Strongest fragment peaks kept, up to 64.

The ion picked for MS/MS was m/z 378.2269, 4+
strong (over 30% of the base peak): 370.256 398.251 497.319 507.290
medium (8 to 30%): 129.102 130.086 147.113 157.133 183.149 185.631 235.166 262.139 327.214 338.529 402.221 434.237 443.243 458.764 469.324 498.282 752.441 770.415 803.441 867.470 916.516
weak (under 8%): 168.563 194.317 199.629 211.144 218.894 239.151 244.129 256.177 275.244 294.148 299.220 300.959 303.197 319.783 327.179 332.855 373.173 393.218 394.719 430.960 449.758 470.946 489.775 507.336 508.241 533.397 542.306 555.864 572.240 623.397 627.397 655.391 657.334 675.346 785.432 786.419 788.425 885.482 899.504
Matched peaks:
  398.25 b(4)
  507.29 y(9)²⁺
  497.32 b(5)
  370.26 a(4)
  458.76 y(8)²⁺
  338.53 y(9)³⁺
  129.10 y(1)-H2O
  469.32 a(5)
  147.11 y(1)
  262.14 y(2)
  402.22 y(7)²⁺
  183.15 internal PL-CO
  327.21 b(3)
  130.09 y(1)-NH3
  498.28 y(9)-H2O²⁺
  916.52 y(8)
  803.44 y(7)
  239.15 b(2)-NH3
  199.63 b(4)²⁺
  211.14 internal PL
  256.18 b(2)
  393.22 y(7)-H2O²⁺
  299.22 a(3)
  449.76 y(8)-H2O²⁺
  785.43 y(7)-H2O
  373.17 y(3)-H2O
  244.13 y(2)-H2O
  623.40 internal PLGRKA
  470.95 y(13)³⁺
Hits:
1) VRAAVPLGRKAEDK - near certain
PTMs: none; Precursor error: -0.1 ppm; Intensity explained: 72%; Bond coverage: 9 of 13; From protein: Reticulon-like protein (LOC113497813, A0A7E5VYE6); Location: 400-413; Order not shown by the fragments: G8-E12

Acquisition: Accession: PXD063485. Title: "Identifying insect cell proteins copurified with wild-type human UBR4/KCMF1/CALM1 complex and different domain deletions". Sample species: Trichoplusia ni. Sample conditions: strain: High Five cells; material: purified recombinant human UBR4/KCMF1/CALM1 complex with copurified insect proteins; extract: HisTrap affinity and size-exclusion purification. Protease used: trypsin. The instrument was Orbitrap Exploris 480, and the fragmentation method was HCD.